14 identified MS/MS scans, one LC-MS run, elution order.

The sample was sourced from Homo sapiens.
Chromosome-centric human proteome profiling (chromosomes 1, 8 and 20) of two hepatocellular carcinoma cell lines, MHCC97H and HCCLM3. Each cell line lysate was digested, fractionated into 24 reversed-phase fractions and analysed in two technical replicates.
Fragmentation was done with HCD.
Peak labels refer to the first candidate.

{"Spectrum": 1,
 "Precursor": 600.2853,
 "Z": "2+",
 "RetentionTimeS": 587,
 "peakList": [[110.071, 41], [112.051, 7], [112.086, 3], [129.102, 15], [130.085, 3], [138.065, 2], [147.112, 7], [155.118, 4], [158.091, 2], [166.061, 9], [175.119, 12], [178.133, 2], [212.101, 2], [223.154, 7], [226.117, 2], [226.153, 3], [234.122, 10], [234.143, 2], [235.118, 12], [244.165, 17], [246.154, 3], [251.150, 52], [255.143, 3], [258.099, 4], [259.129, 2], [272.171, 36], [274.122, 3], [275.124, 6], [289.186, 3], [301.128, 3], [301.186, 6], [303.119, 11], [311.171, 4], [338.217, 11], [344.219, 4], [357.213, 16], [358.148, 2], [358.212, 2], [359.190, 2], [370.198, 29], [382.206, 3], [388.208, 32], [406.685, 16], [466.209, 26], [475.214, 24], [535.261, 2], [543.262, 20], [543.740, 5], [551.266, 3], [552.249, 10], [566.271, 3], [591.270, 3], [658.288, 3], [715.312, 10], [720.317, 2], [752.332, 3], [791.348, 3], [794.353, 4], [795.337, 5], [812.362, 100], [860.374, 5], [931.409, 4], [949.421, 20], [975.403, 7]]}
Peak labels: 110.071: immonium H; 112.086: immonium R-NH3; 158.091: y1-NH3; 175.119: y1; 223.154: a2; 235.118: HP internal; 251.150: b2; 275.124: HH internal; 370.198: b3-H2O; 388.208: b3; 406.685: y8^2; 466.209: y9-H2O^2; 475.214: y9^2; 543.262: y5; 543.740: y10^2; 658.288: y6; 715.312: y7; 794.353: y8-H2O; 795.337: y8-NH3; 812.362: y8; 931.409: y9-H2O; 949.421: y9
Sequences that fit:
* LHHPGDSHSGR, probability 0.99

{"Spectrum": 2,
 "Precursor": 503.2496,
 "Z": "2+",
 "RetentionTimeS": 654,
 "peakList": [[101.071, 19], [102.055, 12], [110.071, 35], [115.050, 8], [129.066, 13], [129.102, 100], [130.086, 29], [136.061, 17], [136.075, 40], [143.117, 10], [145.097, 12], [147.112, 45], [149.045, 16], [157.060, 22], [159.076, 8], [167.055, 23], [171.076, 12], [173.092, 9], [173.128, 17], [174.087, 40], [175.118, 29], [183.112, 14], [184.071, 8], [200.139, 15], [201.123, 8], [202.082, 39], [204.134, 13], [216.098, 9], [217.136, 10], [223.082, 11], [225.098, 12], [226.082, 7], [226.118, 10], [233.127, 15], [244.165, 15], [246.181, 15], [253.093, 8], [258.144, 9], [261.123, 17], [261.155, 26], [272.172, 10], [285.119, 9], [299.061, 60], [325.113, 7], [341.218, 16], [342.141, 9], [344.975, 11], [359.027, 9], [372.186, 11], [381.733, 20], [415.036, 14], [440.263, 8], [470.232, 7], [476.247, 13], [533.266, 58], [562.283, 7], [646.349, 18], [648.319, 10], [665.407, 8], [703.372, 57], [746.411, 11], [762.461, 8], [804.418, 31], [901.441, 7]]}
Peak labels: 101.071: immonium Q; 129.102: y1-H2O; 130.086: y1-NH3; 147.112: y1; 174.087: a2; 184.071: b2-H2O; 202.082: b2; 258.144: LGS internal; 261.155: y2; 285.119: b3-H2O; 342.141: b4-H2O; 372.186: y3-NH3; 476.247: y4; 533.266: y5; 646.349: y6; 703.372: y7; 804.418: y8
Sequences that fit:
* NSTGLGSQNK, probability 0.99

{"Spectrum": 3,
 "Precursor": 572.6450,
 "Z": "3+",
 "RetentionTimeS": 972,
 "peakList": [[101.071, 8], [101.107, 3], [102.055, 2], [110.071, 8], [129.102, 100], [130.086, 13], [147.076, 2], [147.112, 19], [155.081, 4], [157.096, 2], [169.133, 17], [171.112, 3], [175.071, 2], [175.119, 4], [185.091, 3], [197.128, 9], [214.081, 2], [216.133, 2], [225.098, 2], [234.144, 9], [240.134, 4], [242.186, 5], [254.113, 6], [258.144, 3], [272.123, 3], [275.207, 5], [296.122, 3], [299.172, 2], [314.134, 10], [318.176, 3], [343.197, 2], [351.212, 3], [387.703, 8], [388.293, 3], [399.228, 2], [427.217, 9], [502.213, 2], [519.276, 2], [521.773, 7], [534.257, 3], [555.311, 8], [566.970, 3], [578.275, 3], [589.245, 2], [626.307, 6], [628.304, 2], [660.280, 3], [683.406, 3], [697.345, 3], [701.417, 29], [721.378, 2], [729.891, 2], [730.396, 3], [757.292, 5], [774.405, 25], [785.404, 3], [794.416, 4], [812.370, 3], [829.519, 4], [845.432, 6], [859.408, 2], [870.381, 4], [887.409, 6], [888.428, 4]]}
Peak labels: 101.107: a1; 102.055: immonium E; 129.102: y1-H2O; 130.086: y1-NH3; 147.112: y1; 185.091: b3-H2O^2; 240.134: b2-H2O; 258.144: b2; 275.207: y2; 296.122: PSE-H2O internal; 299.172: ANL internal; 314.134: PSE internal; 351.212: y6^2; 388.293: y3; 427.217: PSEL internal; 502.213: b4; 555.311: PSELK internal; 566.970: prec-NH3^3; 589.245: b5; 660.280: b6; 683.406: y6-H2O; 701.417: y6; 721.378: y13-NH3^2; 729.891: y13^2; 730.396: y13^2 isotope; 757.292: b7-NH3; 785.404: b14^2; 794.416: y14^2; 829.519: y7; 859.408: a8; 870.381: b8-NH3; 887.409: b8
Sequences that fit:
* KEEDSANLKPSELKK, probability 0.99

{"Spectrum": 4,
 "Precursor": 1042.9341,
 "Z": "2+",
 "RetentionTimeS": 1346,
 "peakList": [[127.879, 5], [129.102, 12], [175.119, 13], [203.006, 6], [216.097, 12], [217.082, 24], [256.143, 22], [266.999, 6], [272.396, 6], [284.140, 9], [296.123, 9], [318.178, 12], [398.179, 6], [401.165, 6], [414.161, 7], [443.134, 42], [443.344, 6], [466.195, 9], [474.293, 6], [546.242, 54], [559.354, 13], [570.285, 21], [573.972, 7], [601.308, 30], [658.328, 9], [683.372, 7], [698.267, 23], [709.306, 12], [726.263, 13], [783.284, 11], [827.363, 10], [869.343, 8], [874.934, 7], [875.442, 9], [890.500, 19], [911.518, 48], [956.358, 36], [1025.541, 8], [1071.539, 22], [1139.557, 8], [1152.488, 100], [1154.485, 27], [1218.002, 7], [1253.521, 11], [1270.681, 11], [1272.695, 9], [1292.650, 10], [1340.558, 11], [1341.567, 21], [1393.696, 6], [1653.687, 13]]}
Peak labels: 175.119: y1; 217.082: b2; 401.165: PSES internal; 414.161: b4-H2O; 546.242: y4; 709.306: y5; 827.363: y14^2; 869.343: y6; 956.358: y7; 1152.488: y9; 1253.521: y10; 1340.558: y11; 1653.687: y14
Sequences that fit:
* TDTNPSESTPVSC(cam)YPC(cam)NR, probability 0.99

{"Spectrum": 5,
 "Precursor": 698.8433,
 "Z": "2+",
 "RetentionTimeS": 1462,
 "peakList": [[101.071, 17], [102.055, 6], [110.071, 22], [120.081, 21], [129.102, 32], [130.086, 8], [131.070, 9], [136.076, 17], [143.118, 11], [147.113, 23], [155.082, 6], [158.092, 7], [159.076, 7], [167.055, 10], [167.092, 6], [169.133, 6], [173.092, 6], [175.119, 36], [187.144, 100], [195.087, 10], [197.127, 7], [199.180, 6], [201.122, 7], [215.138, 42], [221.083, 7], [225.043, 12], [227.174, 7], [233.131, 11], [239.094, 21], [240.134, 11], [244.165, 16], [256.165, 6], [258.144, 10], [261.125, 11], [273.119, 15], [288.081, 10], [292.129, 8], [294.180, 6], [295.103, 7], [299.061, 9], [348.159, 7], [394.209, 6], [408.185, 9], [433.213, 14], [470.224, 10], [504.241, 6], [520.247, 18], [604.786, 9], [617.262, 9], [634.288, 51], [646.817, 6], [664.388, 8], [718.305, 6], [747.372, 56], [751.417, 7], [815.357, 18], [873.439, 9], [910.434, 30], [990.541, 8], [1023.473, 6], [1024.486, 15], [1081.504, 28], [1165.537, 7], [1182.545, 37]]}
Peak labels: 136.076: immonium Y; 158.092: y1-NH3; 159.076: TG internal; 175.119: y1; 187.144: a2; 197.127: b2-H2O; 215.138: b2; 273.119: TGN internal; 433.213: y4; 470.224: b5-NH3; 520.247: y5; 617.262: y6-NH3; 634.288: y6; 747.372: y7; 910.434: y8; 1024.486: y9; 1081.504: y10; 1182.545: y11
Sequences that fit:
* TLTGNYLNSGNSR, probability 0.99

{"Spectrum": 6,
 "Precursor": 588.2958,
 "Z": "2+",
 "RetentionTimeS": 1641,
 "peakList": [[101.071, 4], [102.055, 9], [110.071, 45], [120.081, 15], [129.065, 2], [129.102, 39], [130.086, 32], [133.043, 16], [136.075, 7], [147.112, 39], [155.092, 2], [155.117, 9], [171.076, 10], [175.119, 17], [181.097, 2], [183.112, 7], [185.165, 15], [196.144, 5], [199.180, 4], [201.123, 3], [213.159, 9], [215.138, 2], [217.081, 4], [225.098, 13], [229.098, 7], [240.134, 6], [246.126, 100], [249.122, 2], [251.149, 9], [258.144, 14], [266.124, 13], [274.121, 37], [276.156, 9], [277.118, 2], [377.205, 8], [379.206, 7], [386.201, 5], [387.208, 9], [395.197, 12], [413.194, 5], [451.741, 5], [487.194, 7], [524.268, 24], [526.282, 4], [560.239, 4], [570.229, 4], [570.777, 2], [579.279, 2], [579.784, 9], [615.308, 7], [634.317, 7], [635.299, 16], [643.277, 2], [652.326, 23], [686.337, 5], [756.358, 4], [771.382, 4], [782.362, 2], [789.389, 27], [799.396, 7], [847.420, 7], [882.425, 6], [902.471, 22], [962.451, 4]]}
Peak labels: 101.071: immonium Q; 102.055: immonium E; 110.071: immonium H; 120.081: immonium F; 129.102: y1-H2O; 130.086: y1-NH3; 133.043: a1; 147.112: y1; 246.126: a2; 249.122: FT internal; 251.149: LH internal; 258.144: y2-H2O; 266.124: HQ internal; 274.121: b2; 276.156: y2; 377.205: y3; 386.201: y6-H2O^2; 387.208: b3; 395.197: y6^2; 413.194: HQF internal; 451.741: y7^2; 524.268: b4; 526.282: LHQF internal; 579.784: prec-NH3^2; 634.317: b5-H2O; 635.299: b5-NH3; 652.326: b5; 771.382: y6-H2O; 782.362: b6-NH3; 789.389: y6; 799.396: b6; 882.425: b7-H2O; 902.471: y7
Sequences that fit:
* C(cam)LLHQFTEK, probability 0.99

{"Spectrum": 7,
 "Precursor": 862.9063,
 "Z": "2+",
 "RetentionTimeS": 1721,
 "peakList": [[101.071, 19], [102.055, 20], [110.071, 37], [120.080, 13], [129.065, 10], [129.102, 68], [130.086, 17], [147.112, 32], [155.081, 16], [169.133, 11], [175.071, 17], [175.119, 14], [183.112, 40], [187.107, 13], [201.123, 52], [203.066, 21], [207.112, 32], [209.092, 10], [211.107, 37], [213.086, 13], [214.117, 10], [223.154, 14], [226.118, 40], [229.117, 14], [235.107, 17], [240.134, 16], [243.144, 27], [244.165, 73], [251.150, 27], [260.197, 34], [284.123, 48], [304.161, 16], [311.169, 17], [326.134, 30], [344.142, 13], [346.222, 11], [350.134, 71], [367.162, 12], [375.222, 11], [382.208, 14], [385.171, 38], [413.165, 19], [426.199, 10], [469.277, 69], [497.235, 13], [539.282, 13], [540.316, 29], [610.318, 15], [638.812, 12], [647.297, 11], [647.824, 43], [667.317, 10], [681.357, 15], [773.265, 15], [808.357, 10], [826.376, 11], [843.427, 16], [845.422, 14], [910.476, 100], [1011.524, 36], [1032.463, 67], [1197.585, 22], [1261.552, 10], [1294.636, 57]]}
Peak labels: 101.071: immonium Q; 102.055: a1; 129.102: y1-H2O; 130.086: y1-NH3; 147.112: y1; 155.081: PG internal; 175.071: DS-CO internal; 201.123: a2; 203.066: DS internal; 211.107: b2-H2O; 226.118: PQ internal; 229.117: b2; 244.165: y2; 284.123: PGE internal; 326.134: b3-H2O; 344.142: b3; 385.171: PGET internal; 413.165: b4-H2O; 469.277: y4; 540.316: y5; 638.812: y12-H2O^2; 647.824: y12^2; 667.317: PSWAPQ internal; 910.476: y8; 1011.524: y9; 1197.585: y11; 1294.636: y12
Sequences that fit:
* EVDSPGETPSWAPQPK, probability 0.99

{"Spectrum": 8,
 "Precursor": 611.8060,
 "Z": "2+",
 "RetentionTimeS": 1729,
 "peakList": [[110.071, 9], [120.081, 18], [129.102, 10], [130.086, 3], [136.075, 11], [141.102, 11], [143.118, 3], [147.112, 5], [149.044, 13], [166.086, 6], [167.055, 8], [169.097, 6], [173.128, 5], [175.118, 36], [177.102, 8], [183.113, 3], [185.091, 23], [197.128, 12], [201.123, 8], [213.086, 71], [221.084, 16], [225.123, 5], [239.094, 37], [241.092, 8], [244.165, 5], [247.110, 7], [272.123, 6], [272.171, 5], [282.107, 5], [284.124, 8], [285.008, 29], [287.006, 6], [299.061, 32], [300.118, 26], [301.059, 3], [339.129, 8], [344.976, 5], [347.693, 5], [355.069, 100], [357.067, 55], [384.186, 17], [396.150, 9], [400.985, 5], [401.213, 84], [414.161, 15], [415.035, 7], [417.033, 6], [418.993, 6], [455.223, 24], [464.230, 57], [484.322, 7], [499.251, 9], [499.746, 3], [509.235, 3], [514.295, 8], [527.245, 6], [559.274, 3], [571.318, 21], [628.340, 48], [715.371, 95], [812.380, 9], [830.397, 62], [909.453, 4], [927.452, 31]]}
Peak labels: 141.102: AP-CO internal; 169.097: AP internal; 175.118: y1; 185.091: PD-CO internal; 197.128: a2; 213.086: PD internal; 225.123: b2; 282.107: PDS-H2O internal; 284.124: APD internal; 300.118: PDS internal; 384.186: y3-NH3; 401.213: y3; 414.161: PDSGG internal; 455.223: y9-H2O^2; 464.230: y9^2; 499.746: y10^2; 514.295: y4; 527.245: PDSGGL internal; 571.318: y5; 628.340: y6; 715.371: y7; 812.380: y8-H2O; 830.397: y8; 927.452: y9
Sequences that fit:
* (pyro)-QIAPDSGGLPER, probability 0.99

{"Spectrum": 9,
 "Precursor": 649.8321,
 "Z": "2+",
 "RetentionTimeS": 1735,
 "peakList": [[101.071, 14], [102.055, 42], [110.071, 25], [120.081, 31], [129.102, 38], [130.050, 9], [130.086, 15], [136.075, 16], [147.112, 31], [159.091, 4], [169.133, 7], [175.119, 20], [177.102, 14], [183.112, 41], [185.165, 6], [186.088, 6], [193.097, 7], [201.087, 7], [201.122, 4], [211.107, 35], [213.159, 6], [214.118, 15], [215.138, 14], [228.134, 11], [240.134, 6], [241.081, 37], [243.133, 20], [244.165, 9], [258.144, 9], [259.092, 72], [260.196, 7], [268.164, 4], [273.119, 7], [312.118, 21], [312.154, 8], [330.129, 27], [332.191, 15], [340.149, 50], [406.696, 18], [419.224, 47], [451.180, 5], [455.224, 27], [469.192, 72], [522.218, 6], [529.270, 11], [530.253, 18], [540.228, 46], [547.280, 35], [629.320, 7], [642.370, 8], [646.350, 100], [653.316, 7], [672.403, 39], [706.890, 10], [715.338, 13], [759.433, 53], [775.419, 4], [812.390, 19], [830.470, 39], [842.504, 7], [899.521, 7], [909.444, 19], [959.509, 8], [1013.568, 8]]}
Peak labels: 101.071: immonium Q; 102.055: immonium E; 129.102: y1-H2O; 130.086: y1-NH3; 147.112: y1; 183.112: a2; 185.165: IV-CO internal; 186.088: GQ internal; 193.097: b2-H2O; 201.087: EA internal; 211.107: b2; 213.159: IV internal; 228.134: VQ internal; 241.081: EE-H2O internal; 258.144: y2-NH3; 259.092: EE internal; 273.119: QSG internal; 312.118: EEA-H2O internal; 312.154: a3; 330.129: EEA internal; 332.191: y3; 340.149: b3; 419.224: y4; 451.180: b4-H2O; 469.192: b4; 522.218: b5-H2O; 529.270: y5-H2O; 530.253: y5-NH3; 540.228: b5; 547.280: y5; 629.320: y6-NH3; 646.350: y6; 653.316: b6; 759.433: y7; 830.470: y8; 959.509: y9
Sequences that fit:
* (pyro)-QVEEAIVQSGQK, probability 0.99

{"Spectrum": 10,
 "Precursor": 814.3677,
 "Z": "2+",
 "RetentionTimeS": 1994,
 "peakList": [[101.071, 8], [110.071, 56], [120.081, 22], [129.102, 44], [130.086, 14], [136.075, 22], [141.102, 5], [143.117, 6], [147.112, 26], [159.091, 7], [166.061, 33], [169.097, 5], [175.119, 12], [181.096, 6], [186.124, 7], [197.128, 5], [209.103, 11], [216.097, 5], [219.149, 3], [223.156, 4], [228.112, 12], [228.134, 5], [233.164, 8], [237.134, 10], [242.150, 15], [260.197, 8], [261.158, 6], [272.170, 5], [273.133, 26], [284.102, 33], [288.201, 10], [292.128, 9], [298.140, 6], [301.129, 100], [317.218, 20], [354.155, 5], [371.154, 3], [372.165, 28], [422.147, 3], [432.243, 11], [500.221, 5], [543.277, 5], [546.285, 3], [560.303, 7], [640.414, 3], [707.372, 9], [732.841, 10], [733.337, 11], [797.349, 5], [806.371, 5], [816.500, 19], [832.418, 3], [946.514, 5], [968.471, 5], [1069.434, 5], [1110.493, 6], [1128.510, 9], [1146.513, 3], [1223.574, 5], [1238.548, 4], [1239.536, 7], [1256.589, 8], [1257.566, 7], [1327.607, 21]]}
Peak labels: 101.071: immonium Q; 110.071: immonium H; 120.081: immonium F; 129.102: y1-H2O; 130.086: y1-NH3; 136.075: immonium Y; 147.112: y1; 209.103: HA internal; 260.197: y2; 273.133: a2; 301.129: b2; 317.218: y3; 354.155: b3-H2O; 372.165: b3; 422.147: C(cam)NF internal; 432.243: y4; 500.221: b4; 543.277: y5-NH3; 560.303: y5; 707.372: y6; 732.841: y12^2; 733.337: y12^2 isotope; 1110.493: y9-H2O; 1128.510: y9; 1238.548: y10-H2O; 1239.536: y10-NH3; 1327.607: y11
Sequences that fit:
* YHAQC(cam)NFFQDGLK, probability 0.99

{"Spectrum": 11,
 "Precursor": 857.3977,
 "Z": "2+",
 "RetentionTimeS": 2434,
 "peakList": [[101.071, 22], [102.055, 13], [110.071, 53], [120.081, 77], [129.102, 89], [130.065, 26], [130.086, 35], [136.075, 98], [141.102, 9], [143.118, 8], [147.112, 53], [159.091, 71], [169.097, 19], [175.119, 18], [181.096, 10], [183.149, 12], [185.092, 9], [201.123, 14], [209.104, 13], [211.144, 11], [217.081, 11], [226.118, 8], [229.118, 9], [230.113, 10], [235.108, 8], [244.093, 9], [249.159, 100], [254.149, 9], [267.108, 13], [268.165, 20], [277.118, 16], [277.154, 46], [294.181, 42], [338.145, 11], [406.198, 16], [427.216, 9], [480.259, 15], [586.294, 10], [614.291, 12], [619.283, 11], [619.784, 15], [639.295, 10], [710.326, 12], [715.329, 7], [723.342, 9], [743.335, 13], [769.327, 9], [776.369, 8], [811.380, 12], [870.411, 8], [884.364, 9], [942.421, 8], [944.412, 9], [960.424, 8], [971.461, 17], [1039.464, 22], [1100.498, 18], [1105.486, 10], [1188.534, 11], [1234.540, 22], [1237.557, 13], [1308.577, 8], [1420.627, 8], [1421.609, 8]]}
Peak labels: 102.055: immonium E; 110.071: immonium H; 120.081: immonium F; 129.102: y1-H2O; 130.086: y1-NH3; 136.075: immonium Y; 147.112: y1; 159.091: immonium W; 209.104: AH internal; 244.093: NE internal; 249.159: a2; 267.108: HE internal; 277.154: b2; 294.181: y2; 338.145: EAH internal; 406.198: b3; 480.259: y3; 586.294: a5; 614.291: b5; 619.283: y9^2; 619.784: y9^2 isotope; 710.326: y11-H2O^2; 723.342: y5; 743.335: b6; 870.411: y6; 971.461: y7; 1100.498: y8; 1105.486: b9; 1234.540: b10; 1237.557: y9; 1420.627: b11
Sequences that fit:
* YLEAHETFNEWFK, probability 0.99

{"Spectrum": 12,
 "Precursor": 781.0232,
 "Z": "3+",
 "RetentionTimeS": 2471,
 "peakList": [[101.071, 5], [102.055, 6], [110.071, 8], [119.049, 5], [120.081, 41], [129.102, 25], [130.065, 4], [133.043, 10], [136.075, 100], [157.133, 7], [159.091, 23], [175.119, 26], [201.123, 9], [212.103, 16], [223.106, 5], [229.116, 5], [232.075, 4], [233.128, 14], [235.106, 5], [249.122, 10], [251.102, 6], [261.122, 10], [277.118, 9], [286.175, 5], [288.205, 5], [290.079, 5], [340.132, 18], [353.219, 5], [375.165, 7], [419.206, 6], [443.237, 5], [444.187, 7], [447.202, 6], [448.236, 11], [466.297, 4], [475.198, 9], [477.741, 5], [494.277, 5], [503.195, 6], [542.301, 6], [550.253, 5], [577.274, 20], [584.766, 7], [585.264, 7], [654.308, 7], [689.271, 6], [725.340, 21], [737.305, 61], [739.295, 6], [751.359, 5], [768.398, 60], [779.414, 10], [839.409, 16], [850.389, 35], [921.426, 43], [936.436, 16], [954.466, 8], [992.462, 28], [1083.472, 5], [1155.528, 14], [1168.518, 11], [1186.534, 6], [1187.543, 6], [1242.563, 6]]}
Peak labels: 102.055: immonium E; 120.081: immonium F; 133.043: immonium C(cam); 136.075: immonium Y; 175.119: y1; 212.103: PN internal; 223.106: YS-CO internal; 232.075: AC(cam) internal; 235.106: YA internal; 251.102: YS internal; 288.205: y2; 290.079: C(cam)E internal; 375.165: PNY internal; 448.236: y3; 494.277: b4; 550.253: b9^2; 577.274: y4; 584.766: b10-H2O^2; 585.264: b10-NH3^2; 654.308: b5; 725.340: b6; 737.305: y5; 850.389: y6; 921.426: y7; 936.436: b8; 992.462: y8; 1155.528: y9; 1168.518: b10-H2O; 1186.534: b10; 1187.543: b10 isotope; 1242.563: y10
Sequences that fit:
* KFFAC(cam)APNYSYAALC(cam)EC(cam)LR, probability 0.99

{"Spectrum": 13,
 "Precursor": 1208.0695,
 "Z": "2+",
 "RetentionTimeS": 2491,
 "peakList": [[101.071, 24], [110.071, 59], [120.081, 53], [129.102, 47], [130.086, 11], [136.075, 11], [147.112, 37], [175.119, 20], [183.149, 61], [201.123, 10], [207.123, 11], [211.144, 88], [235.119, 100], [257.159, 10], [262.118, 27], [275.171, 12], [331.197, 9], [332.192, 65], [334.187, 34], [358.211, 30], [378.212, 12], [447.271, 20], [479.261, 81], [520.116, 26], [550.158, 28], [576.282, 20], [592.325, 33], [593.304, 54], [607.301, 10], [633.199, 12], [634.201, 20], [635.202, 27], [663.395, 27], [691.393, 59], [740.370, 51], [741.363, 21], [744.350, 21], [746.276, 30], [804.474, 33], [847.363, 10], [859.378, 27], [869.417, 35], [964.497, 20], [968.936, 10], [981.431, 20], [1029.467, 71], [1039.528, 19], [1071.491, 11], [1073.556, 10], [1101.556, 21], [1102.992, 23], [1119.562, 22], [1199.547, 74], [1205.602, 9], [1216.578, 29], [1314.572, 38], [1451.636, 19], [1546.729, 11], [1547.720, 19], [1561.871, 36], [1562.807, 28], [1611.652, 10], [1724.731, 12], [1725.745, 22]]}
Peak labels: 101.071: immonium Q; 110.071: immonium H; 120.081: immonium F; 129.102: y1-H2O; 130.086: y1-NH3; 147.112: y1; 183.149: a2; 207.123: PH-CO internal; 211.144: b2; 235.119: PH internal; 257.159: y2-H2O; 262.118: FN internal; 275.171: y2; 332.192: y3; 334.187: PHV internal; 358.211: b3; 447.271: PHVL internal; 479.261: y4; 576.282: y5-NH3; 592.325: b5; 593.304: y5; 607.301: PHVLC(cam) internal; 663.395: a6; 691.393: b6; 740.370: y6; 804.474: b7; 869.417: y7; 964.497: b8; 968.936: b16^2; 1029.467: y17^2; 1039.528: y9; 1101.556: b9; 1102.992: y18^2; 1199.547: y10; 1216.578: b10; 1314.572: y11; 1451.636: y12; 1546.729: b13; 1547.720: b13 isotope; 1611.652: y13; 1724.731: y14; 1725.745: y14 isotope
Sequences that fit:
* PLFPHVLC(cam)HN(deam)C(cam)AVEFNFGQK, probability 0.99

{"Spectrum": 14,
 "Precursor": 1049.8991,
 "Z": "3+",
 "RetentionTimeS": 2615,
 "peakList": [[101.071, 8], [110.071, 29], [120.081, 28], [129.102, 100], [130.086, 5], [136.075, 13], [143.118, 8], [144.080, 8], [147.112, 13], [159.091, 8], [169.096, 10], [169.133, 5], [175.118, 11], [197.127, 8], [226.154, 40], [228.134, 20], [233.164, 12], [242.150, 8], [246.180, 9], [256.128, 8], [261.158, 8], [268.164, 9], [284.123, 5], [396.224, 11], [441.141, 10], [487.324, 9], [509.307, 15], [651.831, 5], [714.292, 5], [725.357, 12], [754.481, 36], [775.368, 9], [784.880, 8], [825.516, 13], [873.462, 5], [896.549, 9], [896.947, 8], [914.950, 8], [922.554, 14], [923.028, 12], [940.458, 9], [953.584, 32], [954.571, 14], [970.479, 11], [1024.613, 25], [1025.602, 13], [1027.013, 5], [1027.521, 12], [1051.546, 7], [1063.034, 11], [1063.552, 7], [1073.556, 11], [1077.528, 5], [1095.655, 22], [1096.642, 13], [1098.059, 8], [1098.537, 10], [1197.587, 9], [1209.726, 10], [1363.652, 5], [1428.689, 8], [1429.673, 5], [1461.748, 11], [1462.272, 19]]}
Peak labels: 101.071: immonium Q; 110.071: immonium H; 120.081: immonium F; 129.102: y1-H2O; 130.086: y1-NH3; 147.112: y1; 169.096: AP internal; 226.154: b2; 228.134: VQ internal; 233.164: FL-CO internal; 242.150: QL internal; 246.180: y2; 261.158: FL internal; 268.164: PAV internal; 284.123: PGE internal; 396.224: PAVQ internal; 487.324: y4; 509.307: PAVQL internal; 651.831: b12^2; 725.357: b7; 754.481: y7; 825.516: y8; 896.549: y9; 896.947: b16^2; 953.584: y10; 970.479: b17^2; 1024.613: y11; 1027.013: b18^2; 1027.521: b18^2 isotope; 1095.655: y12; 1098.059: b20^2; 1197.587: b23^2; 1461.748: y28^2
Sequences that fit:
* PKPGESEVDLLHFQSQFLAAGAAPAVQLVK, probability 0.90